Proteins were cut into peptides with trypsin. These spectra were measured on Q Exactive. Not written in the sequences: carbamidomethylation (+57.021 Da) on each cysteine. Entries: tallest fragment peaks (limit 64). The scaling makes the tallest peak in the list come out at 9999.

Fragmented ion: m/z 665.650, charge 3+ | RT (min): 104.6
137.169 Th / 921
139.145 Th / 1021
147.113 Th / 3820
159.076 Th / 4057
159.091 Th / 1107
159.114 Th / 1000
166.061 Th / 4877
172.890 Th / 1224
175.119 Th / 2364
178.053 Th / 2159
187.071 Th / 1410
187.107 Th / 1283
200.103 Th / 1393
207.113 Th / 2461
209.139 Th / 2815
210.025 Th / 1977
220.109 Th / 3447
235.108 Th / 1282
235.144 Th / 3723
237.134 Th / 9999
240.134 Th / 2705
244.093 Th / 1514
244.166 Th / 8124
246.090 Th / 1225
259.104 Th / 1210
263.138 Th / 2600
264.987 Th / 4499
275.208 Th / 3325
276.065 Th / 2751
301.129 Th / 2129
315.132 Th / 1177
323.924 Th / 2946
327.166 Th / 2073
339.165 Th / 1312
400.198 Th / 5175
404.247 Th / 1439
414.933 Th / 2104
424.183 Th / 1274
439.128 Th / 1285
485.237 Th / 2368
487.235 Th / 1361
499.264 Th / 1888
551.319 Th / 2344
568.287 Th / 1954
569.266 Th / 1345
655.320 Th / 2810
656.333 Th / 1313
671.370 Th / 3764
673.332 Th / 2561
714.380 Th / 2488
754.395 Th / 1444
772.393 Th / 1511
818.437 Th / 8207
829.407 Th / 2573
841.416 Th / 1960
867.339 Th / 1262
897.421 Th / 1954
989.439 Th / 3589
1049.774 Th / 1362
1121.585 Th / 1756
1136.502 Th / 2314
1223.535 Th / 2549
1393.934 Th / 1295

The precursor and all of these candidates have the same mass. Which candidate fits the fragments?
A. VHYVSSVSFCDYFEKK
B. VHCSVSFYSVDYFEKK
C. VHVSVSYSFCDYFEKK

A fits best. b and y ions matched: 14 for A, 7 for B and 11 for C.

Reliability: 0.99
Labelled peaks: y1 (147.11) | a2 (209.14) | b2 (237.13) | y2 (275.21) | b3 (400.20) | y3 (404.25) | int(CDY) (439.13) | b4 (499.26) | y4 (551.32) | b5-H2O (568.29) | b6-H2O (655.32) | b6 (673.33) | y5 (714.38) | b7-H2O (754.40) | b7 (772.39) | y6 (829.41) | b8-H2O (841.42) | y7 (989.44) | y8 (1136.50) | y9 (1223.54)